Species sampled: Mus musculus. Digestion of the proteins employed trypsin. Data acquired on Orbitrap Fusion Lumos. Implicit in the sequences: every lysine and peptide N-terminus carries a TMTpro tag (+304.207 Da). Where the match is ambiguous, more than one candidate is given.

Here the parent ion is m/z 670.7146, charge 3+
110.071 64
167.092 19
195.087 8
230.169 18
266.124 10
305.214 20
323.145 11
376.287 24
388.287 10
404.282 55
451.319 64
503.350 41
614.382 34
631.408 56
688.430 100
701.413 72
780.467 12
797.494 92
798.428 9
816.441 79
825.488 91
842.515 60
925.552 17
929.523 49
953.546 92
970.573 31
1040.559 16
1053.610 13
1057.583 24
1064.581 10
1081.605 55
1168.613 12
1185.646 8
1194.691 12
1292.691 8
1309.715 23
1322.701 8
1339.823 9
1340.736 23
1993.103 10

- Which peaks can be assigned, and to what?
  immonium H = 110.071, int GH-CO = 167.092, int GH = 195.087, int HQ = 266.124, whole tag = 305.214, int QGH = 323.145, a1 = 376.287, b1 = 404.282, y1 = 451.319, b2 = 503.350, y2 = 614.382, b3 = 631.408, b4 = 688.430, y3 = 701.413, a5 = 797.494, y4-H2O = 798.428, y4 = 816.441, b5 = 825.488, a6 = 925.552, y5 = 929.523, b6 = 953.546, y6-NH3 = 1040.559, a7 = 1053.610, y6 = 1057.583, b7-NH3 = 1064.581, b7 = 1081.605, y7-NH3 = 1168.613, y7 = 1185.646, b8 = 1194.691, b9-NH3 = 1292.691, b9 = 1309.715, y8 = 1322.701

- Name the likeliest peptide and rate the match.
  VVQGHQQLDSYK
P(correct): 0.99

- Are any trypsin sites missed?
  No site was missed.

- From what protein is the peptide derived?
  Ubiquitin-like modifier-activating enzyme 1 (Uba1, Q02053), residues 912 to 923.

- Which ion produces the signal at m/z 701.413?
  The peak at m/z 701.413 is y3: the last 3 residues (SYK), charge 1+.

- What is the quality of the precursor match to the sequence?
  Error in ppm: +1.4 (calculated m/z 670.7136).